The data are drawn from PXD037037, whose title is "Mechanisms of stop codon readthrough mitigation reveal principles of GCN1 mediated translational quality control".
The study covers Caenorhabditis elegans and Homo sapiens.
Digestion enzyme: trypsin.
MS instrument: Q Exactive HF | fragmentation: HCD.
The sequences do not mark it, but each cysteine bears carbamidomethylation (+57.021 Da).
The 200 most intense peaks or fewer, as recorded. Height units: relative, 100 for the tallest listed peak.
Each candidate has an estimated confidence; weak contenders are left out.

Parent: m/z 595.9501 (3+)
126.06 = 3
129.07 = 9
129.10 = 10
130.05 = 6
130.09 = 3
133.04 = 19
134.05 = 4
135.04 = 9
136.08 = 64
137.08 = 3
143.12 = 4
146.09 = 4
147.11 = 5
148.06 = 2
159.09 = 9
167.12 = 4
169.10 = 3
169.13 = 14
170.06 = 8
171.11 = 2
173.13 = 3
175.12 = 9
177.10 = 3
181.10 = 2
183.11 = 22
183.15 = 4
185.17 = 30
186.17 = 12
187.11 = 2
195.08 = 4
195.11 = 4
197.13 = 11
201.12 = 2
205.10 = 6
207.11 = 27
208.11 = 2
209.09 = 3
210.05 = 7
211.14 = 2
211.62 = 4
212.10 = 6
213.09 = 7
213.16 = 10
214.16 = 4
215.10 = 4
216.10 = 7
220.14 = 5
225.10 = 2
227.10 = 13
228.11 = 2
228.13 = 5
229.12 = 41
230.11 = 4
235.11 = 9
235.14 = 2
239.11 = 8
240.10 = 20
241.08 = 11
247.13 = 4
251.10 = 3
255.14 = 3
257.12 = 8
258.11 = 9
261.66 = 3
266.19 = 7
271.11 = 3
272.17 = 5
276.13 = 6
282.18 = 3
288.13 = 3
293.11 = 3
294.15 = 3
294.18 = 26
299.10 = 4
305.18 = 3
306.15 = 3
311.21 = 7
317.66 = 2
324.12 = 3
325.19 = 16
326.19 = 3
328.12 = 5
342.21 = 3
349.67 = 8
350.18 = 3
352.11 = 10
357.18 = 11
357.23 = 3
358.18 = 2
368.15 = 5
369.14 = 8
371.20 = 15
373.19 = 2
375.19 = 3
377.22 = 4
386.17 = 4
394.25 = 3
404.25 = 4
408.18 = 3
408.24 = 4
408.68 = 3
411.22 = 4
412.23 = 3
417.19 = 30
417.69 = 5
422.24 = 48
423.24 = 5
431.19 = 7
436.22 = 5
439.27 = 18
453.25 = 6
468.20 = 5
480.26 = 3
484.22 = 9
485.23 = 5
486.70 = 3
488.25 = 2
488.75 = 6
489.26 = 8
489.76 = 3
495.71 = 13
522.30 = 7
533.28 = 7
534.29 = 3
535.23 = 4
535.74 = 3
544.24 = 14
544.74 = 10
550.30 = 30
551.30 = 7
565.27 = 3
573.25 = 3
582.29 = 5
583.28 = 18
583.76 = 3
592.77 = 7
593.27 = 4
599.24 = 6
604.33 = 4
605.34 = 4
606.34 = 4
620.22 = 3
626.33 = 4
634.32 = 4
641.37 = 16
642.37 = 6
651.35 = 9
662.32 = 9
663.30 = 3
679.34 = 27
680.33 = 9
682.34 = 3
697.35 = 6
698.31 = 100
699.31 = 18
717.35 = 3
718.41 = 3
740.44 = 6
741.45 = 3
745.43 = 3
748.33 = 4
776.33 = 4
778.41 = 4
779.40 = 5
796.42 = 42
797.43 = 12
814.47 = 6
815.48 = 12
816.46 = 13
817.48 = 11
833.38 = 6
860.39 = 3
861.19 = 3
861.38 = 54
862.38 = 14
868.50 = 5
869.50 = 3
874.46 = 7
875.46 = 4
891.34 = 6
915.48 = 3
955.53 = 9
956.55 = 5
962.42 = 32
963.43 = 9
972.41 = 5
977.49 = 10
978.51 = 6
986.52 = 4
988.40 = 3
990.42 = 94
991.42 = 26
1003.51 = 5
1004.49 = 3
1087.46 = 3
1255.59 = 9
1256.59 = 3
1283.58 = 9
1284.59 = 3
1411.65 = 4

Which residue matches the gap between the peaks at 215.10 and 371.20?
Measured gap 156.10 versus residue mass 156.10: a match to arginine (R).

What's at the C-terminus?
Valine, written V.

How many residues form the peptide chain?
15 amino acid residues.

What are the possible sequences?
* VDRPDDYEPPVQQEV	near certain

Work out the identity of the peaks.
136.08: imm. Y
137.08: imm. Y M+1
177.10: b3-18^2
187.11: a2
215.10: b2
229.12: y2-18
247.13: y2
294.18: int. PPV
325.19: int. PVQ
326.19: int. PVQ M+1
328.12: int. PDD
357.18: y3-18
358.18: y3-18 M+1
368.15: int. QQE-18
371.20: b3
375.19: y3
386.17: int. QQE
422.24: int. PPVQ
423.24: int. PPVQ M+1
431.19: b7^2
453.25: int. PVQQ
484.22: int. DRPD
486.70: b8-18^2
495.71: b8^2
535.23: b9-18^2
535.74: b9-18^2 M+1
544.24: b9^2
550.30: int. PPVQQ
582.29: int. PVQQE
583.28: b5
583.76: b10-18^2
592.77: b10^2
593.27: b10^2 M+1
620.22: int. PDDYE
679.34: int. PPVQQE
682.34: y6-17
698.31: b6
699.31: b6 M+1
778.41: y7-18
779.40: y7-17
796.42: y7
797.43: y7 M+1
833.38: a7
861.38: b7
862.38: b7 M+1
962.42: a8
963.43: a8 M+1
972.41: b8-18
990.42: b8
991.42: b8 M+1
1087.46: b9
1255.59: a11
1283.58: b11
1284.59: b11 M+1
1411.65: b12

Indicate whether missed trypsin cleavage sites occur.
No missed sites.

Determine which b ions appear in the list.
b2, b3, b5, b6, b7, b8, b9, b10, b11 and b12.

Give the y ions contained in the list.
y2, y3 and y7.

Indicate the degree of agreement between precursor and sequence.
Expected m/z 595.9478; deviation +3.8 ppm.